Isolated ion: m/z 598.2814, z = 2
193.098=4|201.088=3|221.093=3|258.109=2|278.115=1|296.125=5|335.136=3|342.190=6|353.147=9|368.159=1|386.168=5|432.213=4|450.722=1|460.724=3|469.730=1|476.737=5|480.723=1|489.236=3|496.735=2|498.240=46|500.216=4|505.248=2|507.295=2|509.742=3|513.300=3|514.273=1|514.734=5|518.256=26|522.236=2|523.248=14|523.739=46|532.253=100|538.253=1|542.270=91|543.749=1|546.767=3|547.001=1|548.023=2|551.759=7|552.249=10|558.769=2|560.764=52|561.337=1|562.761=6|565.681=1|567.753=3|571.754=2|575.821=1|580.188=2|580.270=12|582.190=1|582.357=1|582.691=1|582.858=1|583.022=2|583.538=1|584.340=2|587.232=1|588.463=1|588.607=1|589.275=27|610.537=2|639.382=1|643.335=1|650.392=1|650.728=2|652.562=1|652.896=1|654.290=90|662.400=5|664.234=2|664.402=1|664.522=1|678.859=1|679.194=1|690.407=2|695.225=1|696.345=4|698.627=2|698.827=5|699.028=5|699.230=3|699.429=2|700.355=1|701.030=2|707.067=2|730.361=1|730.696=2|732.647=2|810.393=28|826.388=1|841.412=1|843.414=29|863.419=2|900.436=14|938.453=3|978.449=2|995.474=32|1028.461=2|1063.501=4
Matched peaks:
m/z 296.125: y3 +YGG
m/z 353.147: y4 +G
m/z 500.216: y5 +F
m/z 654.290: y7 +PG
m/z 810.393: y8 +R
m/z 938.453: y9 +Q
m/z 469.730: y9(2+)
m/z 995.474: y10 +G
m/z 498.240: y10(2+)
m/z 562.761: y11(2+) +E
m/z 201.088: b2 +AE
m/z 258.109: b3 +G
m/z 386.168: b4 +Q
m/z 542.270: b5 +R
m/z 696.345: b7 +PG
m/z 843.414: b8 +F
m/z 900.436: b9 +G
m/z 450.722: b9(2+)
m/z 1063.501: b10 +Y
m/z 532.253: b10(2+)
m/z 560.764: b11(2+) +G
m/z 278.115: y3-18
m/z 335.136: y4-18
m/z 978.449: y10-17
m/z 368.159: b4-18
m/z 826.388: b8-17
m/z 523.248: b10-18(2+)
m/z 523.739: b10-17(2+)
m/z 551.759: b11-18(2+)
m/z 552.249: b11-17(2+)
m/z 514.273: a5
m/z 589.275: parent-18(2+)
m/z 193.098: int(GY-28)
m/z 221.093: int(GY)
m/z 342.190: int(GQR)
m/z 522.236: int(PGFGY)
Ranked matches:
1) AEGQRPGFGYGG (99%)
Theoretical neutral mass: 1194.5418 Da
Cleavages seen: 10 of 11
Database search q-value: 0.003
Protein's organism: Homo sapiens
Neutral mass: 1194.548 Da

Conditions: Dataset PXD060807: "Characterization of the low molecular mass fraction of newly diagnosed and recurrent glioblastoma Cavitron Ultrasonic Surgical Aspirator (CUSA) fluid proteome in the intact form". Taxon: Homo sapiens. CUSA fluid centrifuged and pooled; 50 µg protein diluted in 0.1% formic acid and filtered through a 10 kDa FASP device; filtrate lyophilized and analysed undigested by nanoLC C18, Orbitrap Elite positive ESI, top-20 CID DDA. Sample details: material: CUSA fluid from 5-ALA negative periphery; clinical group: recurrent glioblastoma; extract: <10 kDa filtrate, intact peptides (FASP); pooling: pooled across patients. The spectra come from peptides that were not subjected to protease digestion. Run on LTQ Orbitrap Elite.